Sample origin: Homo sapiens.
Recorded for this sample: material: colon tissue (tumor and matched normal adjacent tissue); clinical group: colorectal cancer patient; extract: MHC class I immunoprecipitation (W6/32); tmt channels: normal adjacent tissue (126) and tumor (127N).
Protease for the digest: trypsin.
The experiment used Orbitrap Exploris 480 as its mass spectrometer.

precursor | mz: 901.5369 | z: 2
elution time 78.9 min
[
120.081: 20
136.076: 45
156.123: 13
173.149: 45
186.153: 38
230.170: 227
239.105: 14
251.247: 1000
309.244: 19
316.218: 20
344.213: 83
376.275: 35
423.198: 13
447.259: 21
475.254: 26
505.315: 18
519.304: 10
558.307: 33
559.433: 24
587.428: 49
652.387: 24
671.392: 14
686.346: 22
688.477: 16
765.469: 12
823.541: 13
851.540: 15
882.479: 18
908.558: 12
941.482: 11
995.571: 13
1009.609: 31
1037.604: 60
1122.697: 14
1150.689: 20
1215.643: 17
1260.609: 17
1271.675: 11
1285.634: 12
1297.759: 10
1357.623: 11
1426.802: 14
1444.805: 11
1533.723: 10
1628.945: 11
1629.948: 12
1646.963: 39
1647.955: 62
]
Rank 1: [+229.1629]-K[+229.1629]TYGEIFEK[+229.1629] 99%
Mods: a TMT 6/10/11-plex tag on the N-terminus, a TMT 6/10/11-plex tag on K1 and a TMT 6/10/11-plex tag on K9 | Elemental formula: C76[13C]12H139N14[15N]3O22 | Share of listed intensity explained: 30% | Bond coverage: 8 of 8 | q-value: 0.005 | From protein: NADH dehydrogenase [ubiquinone] 1 subunit C2 (NDUFC2, O95298) | Protein positions: 106-114 | Species: Homo sapiens | Precursor neutral mass: 1801.059 Da | Residues whose order the peaks leave open: none
Marked peaks:
376.275	y1
505.315	y2
652.387	y3
765.469	y4
1215.643	y8
587.428	b1
688.477	b2
851.540	b3
908.558	b4
1037.604	b5
519.304	b5 2+
1150.689	b6
1297.759	b7
1426.802	b8
559.433	a1
823.541	a3
1009.609	a5
1122.697	a6
120.081	immonium F
136.076	immonium Y
230.170	cleaved tag